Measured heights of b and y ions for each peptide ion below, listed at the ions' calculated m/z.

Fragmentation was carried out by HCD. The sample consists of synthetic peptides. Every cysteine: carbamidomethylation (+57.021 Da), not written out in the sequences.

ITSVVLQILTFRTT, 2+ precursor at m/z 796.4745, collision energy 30
• 120.066, 6 "y1"
• 215.139, 30 "b2"
• 221.113, 7 "y2"
• 302.171, 10 "b3"
• 377.214, 25 "y3"
• 401.239, 25 "b4"
• 500.308, 28 "b5"
• 524.283, 25 "y4"
• 613.392, 9 "b6"
• 625.330, 71 "y5"
• 738.414, 80 "y6"
• 741.451, 10 "b7"
• 851.499, 57 "y7"
• 854.535, 10 "b8"
• 979.557, 100 "y8"
• 1092.641, 99 "y9"
• 1191.710, 71 "y10"
• 1290.778, 13 "y11"
• 1371.836, 4 "b12"
• 1377.810, 29 "y12"
• 1478.858, 4 "y13"

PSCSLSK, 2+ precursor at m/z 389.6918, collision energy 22
• 147.113, 21 "y1"
• 185.092, 13 "b2"
• 234.145, 13 "y2"
• 345.123, 2 "b3"
• 347.229, 2 "y3"
• 432.155, 5 "b4"
• 434.261, 5 "y4"
• 545.239, 5 "b5"
• 594.292, 36 "y5"
• 632.271, 6 "b6"
• 681.324, 100 "y6"

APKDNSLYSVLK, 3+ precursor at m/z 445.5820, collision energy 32
• 147.113, 28 "y1"
• 169.097, 6 "b2"
• 260.197, 52 "y2"
• 297.192, 2 "b3"
• 305.184, 8 "y5++"
• 307.151, 4 "b6++"
• 359.265, 16 "y3"
• 412.219, 3 "b4"
• 446.297, 54 "y4"
• 526.262, 8 "b5"
• 583.824, 8 "y10++"
• 609.361, 100 "y5"
• 613.294, 54 "b6"
• 632.351, 11 "y11++"
• 722.445, 9 "y6"
• 726.378, 11 "b7"
• 809.477, 2 "y7"
• 923.520, 2 "y8"
• 1038.547, 7 "y9"

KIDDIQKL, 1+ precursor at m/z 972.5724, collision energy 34
• 242.186, 7 "b2"
• 260.197, 46 "y2"
• 357.213, 63 "b3"
• 388.255, 23 "y3"
• 472.240, 98 "b4"
• 501.340, 17 "y4"
• 585.324, 100 "b5"
• 616.366, 22 "y5"
• 713.383, 73 "b6"
• 731.393, 21 "y6"
• 841.478, 89 "b7"

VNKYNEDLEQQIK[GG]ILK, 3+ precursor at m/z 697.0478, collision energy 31
• 147.113, 74 "y1"
• 214.119, 20 "b2"
• 260.197, 48 "y2"
• 342.214, 21 "b3"
• 373.281, 30 "y3"
• 505.277, 18 "b4"
• 615.419, 100 "y4"
• 728.503, 69 "y5"
• 748.362, 24 "b6"
• 856.561, 56 "y6"
• 863.389, 66 "b7"
• 874.465, 17 "y13++"
• 938.512, 17 "y14++"
• 976.473, 31 "b8"
• 984.620, 67 "y7"
• 1105.516, 24 "b9"
• 1113.663, 22 "y8"

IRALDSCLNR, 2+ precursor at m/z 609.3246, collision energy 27
• 175.119, 18 "y1"
• 270.192, 9 "b2"
• 289.162, 2 "y2"
• 454.314, 6 "b4"
• 552.783, 3 "y9++"
• 569.341, 100 "b5"
• 649.309, 98 "y5"
• 764.336, 9 "y6"
• 816.403, 10 "b7"
• 877.420, 7 "y7"
• 929.487, 9 "b8"
• 948.457, 35 "y8"
• 1043.530, 18 "b9"

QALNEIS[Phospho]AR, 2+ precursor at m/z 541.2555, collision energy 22
• 175.119, 29 "y1"
• 200.103, 47 "b2"
• 246.156, 28 "y2"
• 313.187, 43 "b3"
• 385.166, 23 "y6++"
• 413.154, 100 "y3"
• 441.708, 30 "y7++"
• 477.226, 9 "y8++"
• 526.238, 60 "y4"
• 556.273, 10 "b5"
• 655.281, 35 "y5"
• 769.324, 82 "y6"
• 882.408, 67 "y7"
• 953.445, 12 "y8"

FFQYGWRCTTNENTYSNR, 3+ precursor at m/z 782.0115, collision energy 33
• 175.119, 34 "y1"
• 289.162, 8 "y2"
• 295.144, 27 "b2"
• 376.194, 16 "y3"
• 423.203, 15 "b3"
• 539.257, 27 "y4"
• 640.305, 24 "y5"
• 643.287, 3 "b5"
• 674.301, 4 "b10++"
• 754.348, 33 "y6"
• 758.334, 14 "y12++"
• 851.374, 17 "y13++"
• 879.884, 68 "y14++"
• 883.390, 17 "y7"
• 961.416, 100 "y15++"
• 997.433, 16 "y8"
• 1025.445, 84 "y16++"
• 1098.481, 10 "y9"
• 1098.979, 15 "y17++"
• 1199.529, 5 "y10"
• 1359.559, 9 "y11"

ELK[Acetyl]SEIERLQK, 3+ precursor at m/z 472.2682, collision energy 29
• 147.113, 9 "y1"
• 243.134, 2 "b2"
• 272.682, 1 "y4++"
• 275.171, 2 "y2"
• 337.203, 2 "y5++"
• 388.255, 1 "y3"
• 393.745, 11 "y6++"
• 413.239, 2 "b3"
• 458.267, 12 "y7++"
• 500.271, 1 "b4"
• 501.783, 100 "y8++"
• 544.357, 4 "y4"
• 586.835, 44 "y9++"
• 643.377, 2 "y10++"
• 673.399, 8 "y5"
• 786.483, 8 "y6"
• 915.526, 3 "y7"
• 1002.558, 3 "y8"
• 1027.542, 1 "b8"

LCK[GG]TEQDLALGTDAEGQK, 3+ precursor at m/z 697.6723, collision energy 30
• 147.113, 6 "y1"
• 274.122, 13 "b2"
• 275.171, 3 "y2"
• 332.193, 17 "y3"
• 437.708, 1 "b6++"
• 459.730, 2 "y9++"
• 461.235, 8 "y4"
• 495.221, 17 "b7++"
• 516.260, 6 "b3"
• 532.273, 14 "y5"
• 551.763, 7 "b8++"
• 587.282, 9 "b9++"
• 617.308, 2 "b4"
• 647.299, 13 "y6"
• 746.350, 5 "b5"
• 748.347, 21 "y7"
• 805.369, 100 "y8"
• 874.409, 5 "b6"
• 880.412, 2 "b15++"
• 918.453, 46 "y9"
• 989.463, 41 "y17++"
• 1173.557, 13 "b9"